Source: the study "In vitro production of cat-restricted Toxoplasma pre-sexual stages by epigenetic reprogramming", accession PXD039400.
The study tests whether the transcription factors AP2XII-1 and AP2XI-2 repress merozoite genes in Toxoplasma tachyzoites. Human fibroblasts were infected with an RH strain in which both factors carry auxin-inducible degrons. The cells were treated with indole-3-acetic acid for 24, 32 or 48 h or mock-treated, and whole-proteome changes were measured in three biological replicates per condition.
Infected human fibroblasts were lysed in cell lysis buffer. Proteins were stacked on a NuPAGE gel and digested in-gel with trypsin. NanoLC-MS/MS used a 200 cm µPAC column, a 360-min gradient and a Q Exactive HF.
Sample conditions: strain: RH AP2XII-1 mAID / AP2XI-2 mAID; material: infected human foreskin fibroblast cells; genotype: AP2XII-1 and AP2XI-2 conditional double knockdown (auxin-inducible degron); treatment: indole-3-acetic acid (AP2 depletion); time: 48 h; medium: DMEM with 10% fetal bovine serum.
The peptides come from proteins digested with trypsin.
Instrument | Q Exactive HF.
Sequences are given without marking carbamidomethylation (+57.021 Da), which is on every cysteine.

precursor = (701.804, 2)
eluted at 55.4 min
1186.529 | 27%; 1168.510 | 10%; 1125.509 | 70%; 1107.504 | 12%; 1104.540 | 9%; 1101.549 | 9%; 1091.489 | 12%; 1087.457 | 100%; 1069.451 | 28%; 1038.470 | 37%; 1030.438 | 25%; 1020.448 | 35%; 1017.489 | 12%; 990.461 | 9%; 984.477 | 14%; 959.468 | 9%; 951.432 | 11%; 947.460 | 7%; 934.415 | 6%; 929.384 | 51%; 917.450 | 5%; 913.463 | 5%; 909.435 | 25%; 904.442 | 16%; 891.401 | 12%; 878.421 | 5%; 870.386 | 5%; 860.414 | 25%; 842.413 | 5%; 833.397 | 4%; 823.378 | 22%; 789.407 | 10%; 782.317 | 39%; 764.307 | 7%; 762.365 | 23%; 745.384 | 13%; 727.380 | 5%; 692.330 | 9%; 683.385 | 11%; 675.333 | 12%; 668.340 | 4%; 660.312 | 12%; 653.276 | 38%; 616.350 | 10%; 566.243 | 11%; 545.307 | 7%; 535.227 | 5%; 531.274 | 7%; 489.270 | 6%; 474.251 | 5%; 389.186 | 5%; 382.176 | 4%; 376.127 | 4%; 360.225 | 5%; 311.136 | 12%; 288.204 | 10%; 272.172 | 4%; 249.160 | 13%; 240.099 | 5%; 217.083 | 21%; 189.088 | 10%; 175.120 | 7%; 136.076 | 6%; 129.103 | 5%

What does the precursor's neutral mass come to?
The value is 1401.593 Da, the product of (m/z − 1.00728) and 2.

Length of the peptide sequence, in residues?
It has 12 residues.

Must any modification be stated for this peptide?
None.

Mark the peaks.
y4 566.243, y5 +S 653.276, y6 +E 782.317, y7 +F 929.384, y8 +T 1030.438, y9 +G 1087.457, y10 +V 1186.529, b2 +SE 217.083, y1-H2O 129.103, y3-NH3 389.186, y6-H2O 764.307, y9-H2O 1069.451, y9-H2O++ 535.227, y10-H2O 1168.510, a2 189.088, internal SCQ 376.127

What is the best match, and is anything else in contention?
SEVGTFESCQMK, probability 99%

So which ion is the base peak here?
That peak, m/z 1087.457, is y9: the last 9 residues (GTFESCQMK), charge 1+.

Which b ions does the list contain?
b2.

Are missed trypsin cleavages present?
No.